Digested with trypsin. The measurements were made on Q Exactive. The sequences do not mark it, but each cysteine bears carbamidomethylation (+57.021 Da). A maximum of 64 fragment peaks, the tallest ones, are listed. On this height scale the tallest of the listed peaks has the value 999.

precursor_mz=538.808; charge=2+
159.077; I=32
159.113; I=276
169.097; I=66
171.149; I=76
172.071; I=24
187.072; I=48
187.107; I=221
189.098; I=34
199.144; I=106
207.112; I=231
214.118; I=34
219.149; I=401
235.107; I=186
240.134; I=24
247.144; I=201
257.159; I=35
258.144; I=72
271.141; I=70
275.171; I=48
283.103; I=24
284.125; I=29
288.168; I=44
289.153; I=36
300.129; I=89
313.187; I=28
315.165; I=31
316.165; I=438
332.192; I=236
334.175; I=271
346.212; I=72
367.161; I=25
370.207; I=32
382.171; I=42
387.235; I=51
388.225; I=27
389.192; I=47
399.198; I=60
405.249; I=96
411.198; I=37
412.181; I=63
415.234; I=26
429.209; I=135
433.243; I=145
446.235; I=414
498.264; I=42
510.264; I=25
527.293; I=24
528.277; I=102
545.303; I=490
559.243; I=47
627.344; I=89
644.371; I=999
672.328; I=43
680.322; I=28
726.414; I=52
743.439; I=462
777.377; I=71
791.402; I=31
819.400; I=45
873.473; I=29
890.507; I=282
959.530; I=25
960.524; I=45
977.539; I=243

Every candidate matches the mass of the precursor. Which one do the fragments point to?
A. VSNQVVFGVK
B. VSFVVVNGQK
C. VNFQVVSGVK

The answer is B.

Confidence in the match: almost certain, 99%
Peak identities: {"159.11": "a_2", "169.10": "b_2-H2O", "171.15": "VV-CO internal", "172.07": "NG internal", "187.11": "b_2", "199.14": "VV internal", "207.11": "SF-CO internal", "214.12": "VN internal", "219.15": "FV-CO internal", "235.11": "SF internal", "247.14": "FV internal", "257.16": "y_2-H2O", "258.14": "y_2-NH3", "271.14": "VNG internal", "275.17": "y_2", "300.13": "NGQ internal", "313.19": "VVN internal", "315.17": "y_3-NH3", "316.17": "b_3-H2O", "332.19": "y_3", "334.18": "b_3", "346.21": "FVV internal", "370.21": "VVNG internal", "399.20": "VNGQ internal", "405.25": "a_4", "415.23": "b_4-H2O", "429.21": "y_4-NH3", "433.24": "b_4", "446.24": "y_4", "528.28": "y_5-NH3", "545.30": "y_5", "627.34": "y_6-NH3", "644.37": "y_6", "726.41": "y_7-NH3", "743.44": "y_7", "873.47": "y_8-NH3", "890.51": "y_8", "959.53": "y_9-H2O", "977.54": "y_9"}